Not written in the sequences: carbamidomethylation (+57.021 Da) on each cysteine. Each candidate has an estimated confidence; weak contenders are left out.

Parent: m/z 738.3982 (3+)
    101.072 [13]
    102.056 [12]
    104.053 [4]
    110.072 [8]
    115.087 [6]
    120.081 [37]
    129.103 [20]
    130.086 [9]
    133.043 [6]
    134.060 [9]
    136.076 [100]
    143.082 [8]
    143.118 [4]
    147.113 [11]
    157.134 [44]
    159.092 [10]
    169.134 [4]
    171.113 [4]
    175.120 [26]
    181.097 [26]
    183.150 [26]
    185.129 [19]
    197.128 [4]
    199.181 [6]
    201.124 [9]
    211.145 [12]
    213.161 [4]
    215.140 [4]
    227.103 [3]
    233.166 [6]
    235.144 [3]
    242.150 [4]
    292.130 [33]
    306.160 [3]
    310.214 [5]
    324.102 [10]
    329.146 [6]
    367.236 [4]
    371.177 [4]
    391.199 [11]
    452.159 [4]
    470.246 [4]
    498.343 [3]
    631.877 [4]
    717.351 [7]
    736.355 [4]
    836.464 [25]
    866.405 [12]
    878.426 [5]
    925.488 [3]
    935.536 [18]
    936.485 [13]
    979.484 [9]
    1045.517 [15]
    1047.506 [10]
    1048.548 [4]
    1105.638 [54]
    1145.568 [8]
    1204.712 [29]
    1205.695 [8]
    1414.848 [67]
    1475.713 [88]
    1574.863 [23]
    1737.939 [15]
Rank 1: AIYQYCPIVGIVYEQLKR (0.99)
Modifications: only the fixed ones | Chemical formula: C103H161N25O27S | Precursor mass error: +0.6 ppm | Bond coverage: 9 of 17 | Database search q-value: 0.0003 | Protein match: Endosomal trafficking protein RME-8, putative (Tb06.2N9.230, Q584Z0) | Protein positions: 1234-1251 | Organism: Trypanosoma brucei
Peak annotations: {"imm. Q": 101.072, "imm. E": 102.056, "imm. C(cam)": 133.043, "imm. Y": 136.076, "int(GI-CO)": 143.118, "a2": 157.134, "int(GI)": 171.113, "y1": 175.120, "int(PI-CO)": 183.150, "b2": 185.129, "int(PI)": 211.145, "int(IV)": 213.161, "int(QL)": 242.150, "int(YQ)": 292.130, "int(PIV)": 310.214, "int(YC)": 324.102, "int(PIVG)": 367.236, "int(CPI)": 371.177, "int(QYC)": 452.159, "int(CPIV)": 470.246, "y6": 836.464, "y7": 935.536, "y9": 1105.638, "y10": 1204.712, "y12": 1414.848, "y13": 1574.863, "y14": 1737.939}

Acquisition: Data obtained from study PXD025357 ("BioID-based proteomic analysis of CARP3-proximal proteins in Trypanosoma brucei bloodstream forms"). The sample is from Trypanosoma brucei. Experimental condition: material: cells; time: bloodstream form. Cleaved with trypsin. Instrument for these spectra: Q Exactive. Fragment peaks have been charge-reduced to 1+ wherever their charge could be determined.